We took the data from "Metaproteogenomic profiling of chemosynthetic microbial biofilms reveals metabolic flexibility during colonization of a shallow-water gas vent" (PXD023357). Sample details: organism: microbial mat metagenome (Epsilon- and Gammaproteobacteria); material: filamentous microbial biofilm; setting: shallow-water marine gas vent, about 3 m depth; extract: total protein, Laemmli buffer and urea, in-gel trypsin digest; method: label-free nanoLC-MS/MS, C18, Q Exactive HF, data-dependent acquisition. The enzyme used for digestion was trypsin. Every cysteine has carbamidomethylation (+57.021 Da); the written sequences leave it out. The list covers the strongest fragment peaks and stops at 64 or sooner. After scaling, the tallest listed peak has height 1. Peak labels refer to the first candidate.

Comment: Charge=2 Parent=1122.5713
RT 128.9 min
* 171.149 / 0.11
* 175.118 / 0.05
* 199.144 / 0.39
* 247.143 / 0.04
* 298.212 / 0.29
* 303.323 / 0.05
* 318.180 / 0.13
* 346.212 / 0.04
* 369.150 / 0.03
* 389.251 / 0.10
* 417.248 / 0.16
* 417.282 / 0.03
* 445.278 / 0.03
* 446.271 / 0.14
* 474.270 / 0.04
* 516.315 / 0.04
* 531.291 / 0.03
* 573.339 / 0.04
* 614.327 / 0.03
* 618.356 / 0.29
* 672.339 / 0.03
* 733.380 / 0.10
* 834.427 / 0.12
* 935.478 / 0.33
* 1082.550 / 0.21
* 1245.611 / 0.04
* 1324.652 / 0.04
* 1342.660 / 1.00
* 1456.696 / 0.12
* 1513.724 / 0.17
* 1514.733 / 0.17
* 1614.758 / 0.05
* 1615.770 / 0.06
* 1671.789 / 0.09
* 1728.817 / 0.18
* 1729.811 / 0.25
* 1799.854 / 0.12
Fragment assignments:
171.149  a2
175.118  y1
199.144  b2
247.143  internal VF
298.212  b3
318.180  internal VFA
346.212  internal VVF
389.251  y3
417.248  internal VVFA
417.282  a4
445.278  b4
446.271  y4
516.315  b5
573.339  b6
618.356  y6
733.380  y7
834.427  y8
935.478  y9
1082.550  y10
1245.611  y11
1324.652  y12-H2O
1342.660  y12
1456.696  y13
1513.724  y14
1514.733  y14 isotope
1614.758  y15
1615.770  y15 isotope
1671.789  y16
1728.817  y17
1729.811  y17 isotope
1799.854  y18
Candidate: VVVFAGGTGNPYFTTDTAGTLR, 0.99
Molecular formula: C101H154N26O32
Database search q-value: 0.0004
Order not fixed by the main ion series: T17-A18, T20-L21